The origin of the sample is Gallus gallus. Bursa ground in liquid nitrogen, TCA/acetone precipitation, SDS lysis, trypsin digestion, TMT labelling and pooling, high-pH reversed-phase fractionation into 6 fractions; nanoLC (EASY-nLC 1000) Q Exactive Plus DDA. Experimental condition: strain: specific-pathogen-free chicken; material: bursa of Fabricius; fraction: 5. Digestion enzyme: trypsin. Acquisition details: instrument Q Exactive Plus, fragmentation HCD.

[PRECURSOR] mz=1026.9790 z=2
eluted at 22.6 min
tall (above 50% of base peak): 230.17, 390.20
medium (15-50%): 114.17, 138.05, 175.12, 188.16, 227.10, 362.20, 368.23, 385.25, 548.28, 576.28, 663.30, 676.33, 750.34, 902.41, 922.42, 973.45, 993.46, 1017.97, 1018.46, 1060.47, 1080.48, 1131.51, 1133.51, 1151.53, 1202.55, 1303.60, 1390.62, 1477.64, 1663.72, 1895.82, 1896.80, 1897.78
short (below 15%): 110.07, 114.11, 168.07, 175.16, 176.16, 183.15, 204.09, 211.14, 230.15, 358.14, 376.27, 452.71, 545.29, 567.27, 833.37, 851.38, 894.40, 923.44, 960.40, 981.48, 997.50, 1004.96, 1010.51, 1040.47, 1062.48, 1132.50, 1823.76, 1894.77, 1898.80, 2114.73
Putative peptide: (+229.16)-C(+57.02)WSSTAASAPEMC(+57.02)PIR (confidence 99%)
PTMs: a TMT 6/10/11-plex tag on the N-terminus, carbamidomethylation on C1 and carbamidomethylation on C13
Elemental formula: C83[13C]4H138N23[15N]O27S3
Precursor error: +0.2 ppm
Matched intensity: 69%
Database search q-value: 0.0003
From protein: Fibrillin-1 (FBN1, A0A8V0ZDK1)
Organism: Gallus gallus
Precursor neutral mass: 2051.943 Da
Annotation: 175.12 -> y_1, 183.15 -> int PI-CO, 211.14 -> int PI, 227.10 -> int PE, 230.17 -> whole tag, 358.14 -> int PEM, 362.20 -> a_1, 368.23 -> y_3-NH3, 385.25 -> y_3, 390.20 -> b_1, 545.29 -> y_4, 548.28 -> a_2, 576.28 -> b_2, 663.30 -> b_3, 676.33 -> y_5, 750.34 -> b_4, 833.37 -> b_5-H2O, 851.38 -> b_5, 902.41 -> y_7, 922.42 -> b_6, 973.45 -> y_8, 993.46 -> b_7, 1017.97 -> prec-H2O++, 1018.46 -> prec-NH3++, 1060.47 -> y_9, 1062.48 -> b_8-H2O, 1080.48 -> b_8, 1131.51 -> y_10, 1133.51 -> b_9-H2O, 1151.53 -> b_9, 1202.55 -> y_11, 1303.60 -> y_12, 1390.62 -> y_13, 1477.64 -> y_14, 1663.72 -> y_15